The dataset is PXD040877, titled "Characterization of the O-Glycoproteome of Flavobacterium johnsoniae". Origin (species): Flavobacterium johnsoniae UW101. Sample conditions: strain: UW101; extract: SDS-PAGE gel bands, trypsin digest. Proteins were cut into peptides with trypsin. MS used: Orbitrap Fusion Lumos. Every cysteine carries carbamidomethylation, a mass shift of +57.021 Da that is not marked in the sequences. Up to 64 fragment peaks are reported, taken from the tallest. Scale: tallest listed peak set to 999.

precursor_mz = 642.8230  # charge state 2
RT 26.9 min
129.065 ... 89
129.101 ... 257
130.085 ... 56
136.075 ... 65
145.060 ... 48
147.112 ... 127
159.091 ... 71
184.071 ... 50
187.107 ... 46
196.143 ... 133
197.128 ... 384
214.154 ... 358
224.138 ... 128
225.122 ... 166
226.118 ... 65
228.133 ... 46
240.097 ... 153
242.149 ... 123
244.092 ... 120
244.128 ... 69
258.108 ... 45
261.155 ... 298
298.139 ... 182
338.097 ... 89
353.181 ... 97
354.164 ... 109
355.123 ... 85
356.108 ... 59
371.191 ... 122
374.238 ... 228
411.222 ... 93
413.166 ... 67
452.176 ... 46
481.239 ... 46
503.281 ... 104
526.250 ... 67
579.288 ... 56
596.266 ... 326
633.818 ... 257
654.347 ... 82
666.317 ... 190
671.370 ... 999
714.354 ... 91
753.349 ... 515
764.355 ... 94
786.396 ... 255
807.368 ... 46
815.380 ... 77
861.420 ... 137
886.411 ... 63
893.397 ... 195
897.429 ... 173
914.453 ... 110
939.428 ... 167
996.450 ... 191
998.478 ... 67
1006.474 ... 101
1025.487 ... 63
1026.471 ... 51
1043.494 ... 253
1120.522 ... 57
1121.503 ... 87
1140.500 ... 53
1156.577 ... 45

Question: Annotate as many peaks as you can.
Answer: 147.112 (y(1)); 261.155 (y(2)); 374.238 (y(3)); 503.281 (y(4)); 671.370 (y(6)); 786.396 (y(7)); 914.453 (y(8)); 1043.494 (y(9)); 1156.577 (y(10)); 242.149 (b(2)); 371.191 (b(3)); 129.101 (y(1)-H2O); 130.085 (y(1)-NH3); 244.128 (y(2)-NH3); 654.347 (y(6)-NH3); 897.429 (y(8)-NH3); 1025.487 (y(9)-H2O); 1026.471 (y(9)-NH3); 224.138 (b(2)-H2O); 225.122 (b(2)-NH3); 353.181 (b(3)-H2O); 354.164 (b(3)-NH3); 481.239 (b(4)-H2O); 596.266 (b(5)-H2O); 764.355 (b(7)-H2O); 893.397 (b(8)-H2O); 1006.474 (b(9)-H2O); 1120.522 (b(10)-H2O); 1121.503 (b(10)-NH3); 214.154 (a(2)); 633.818 (parent-H2O 2+); 228.133 (LN internal); 240.097 (EQ-H2O internal); 244.092 (QD internal); 258.108 (EQ internal); 298.139 (PAE internal); 411.222 (PAEL internal); 413.166 (DPAE internal)

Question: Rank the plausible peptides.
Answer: QLEQDPAELNK (confidence 99%)

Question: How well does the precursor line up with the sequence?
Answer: The mass error is -3.3 ppm, as the calculated m/z is 642.8251.

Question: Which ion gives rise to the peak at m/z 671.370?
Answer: It is y(6) at m/z 671.370: the last 6 residues (PAELNK), charge 1+.